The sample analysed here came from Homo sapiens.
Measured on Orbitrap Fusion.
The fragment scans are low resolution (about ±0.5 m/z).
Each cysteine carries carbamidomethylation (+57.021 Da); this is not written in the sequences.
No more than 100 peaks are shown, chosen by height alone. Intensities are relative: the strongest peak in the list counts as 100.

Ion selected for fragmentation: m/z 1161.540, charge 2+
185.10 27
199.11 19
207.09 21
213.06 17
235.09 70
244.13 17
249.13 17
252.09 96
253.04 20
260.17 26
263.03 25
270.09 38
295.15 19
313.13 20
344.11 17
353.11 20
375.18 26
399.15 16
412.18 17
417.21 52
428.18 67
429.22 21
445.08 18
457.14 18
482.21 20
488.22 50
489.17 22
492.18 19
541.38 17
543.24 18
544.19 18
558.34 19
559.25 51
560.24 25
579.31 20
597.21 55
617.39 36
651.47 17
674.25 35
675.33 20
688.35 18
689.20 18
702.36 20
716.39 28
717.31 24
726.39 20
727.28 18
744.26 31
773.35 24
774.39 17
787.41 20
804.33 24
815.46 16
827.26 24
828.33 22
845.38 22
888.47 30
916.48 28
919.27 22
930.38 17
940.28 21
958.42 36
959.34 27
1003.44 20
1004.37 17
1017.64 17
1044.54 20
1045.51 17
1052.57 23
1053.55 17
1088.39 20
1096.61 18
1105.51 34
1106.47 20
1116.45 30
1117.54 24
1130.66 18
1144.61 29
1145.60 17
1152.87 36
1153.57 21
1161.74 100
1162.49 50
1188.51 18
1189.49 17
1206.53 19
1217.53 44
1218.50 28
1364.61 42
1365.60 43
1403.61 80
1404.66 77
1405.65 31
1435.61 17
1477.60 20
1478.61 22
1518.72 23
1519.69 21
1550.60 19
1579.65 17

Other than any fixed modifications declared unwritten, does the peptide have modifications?
Yes, this peptide carries a heavy SILAC label on K20.

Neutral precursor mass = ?
2321.065 Da; that is (m/z − 1.00728) times 2.

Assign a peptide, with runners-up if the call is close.
1) HNTEDFTLFTLDDVDAAFDK[Label:13C(6)15N(2)] [0.99]

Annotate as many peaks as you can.
235.09  b2-NH3
252.09  b2
270.09  y2
353.11  b3
399.15  y3-H2O
417.21  y3
482.21  b4
488.22  y4
489.17  y4 iso1
559.25  y5
560.24  y5 iso1
597.21  b5
674.25  y6
675.33  y6 iso1
744.26  b6
773.35  y7
827.26  b7-H2O
845.38  b7
888.47  y8
930.38  a8
958.42  b8
959.34  b8 iso1
1003.44  y9
1088.39  b9-NH3
1105.51  b9
1106.47  b9 iso1
1116.45  y10
1117.54  y10 iso1
1152.87  p-H2O^2
1188.51  b10-H2O
1206.53  b10
1217.53  y11
1218.50  y11 iso1
1364.61  y12
1365.60  y12 iso1
1477.60  y13
1478.61  y13 iso1

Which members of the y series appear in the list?
y2, y3, y4, y5, y6, y7, y8, y9, y10, y11, y12 and y13.

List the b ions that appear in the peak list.
b2, b3, b4, b5, b6, b7, b8, b9 and b10.

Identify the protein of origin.
Cleavage and polyadenylation specificity factor subunit 2 (CPSF2, Q9P2I0), residues 106 to 125.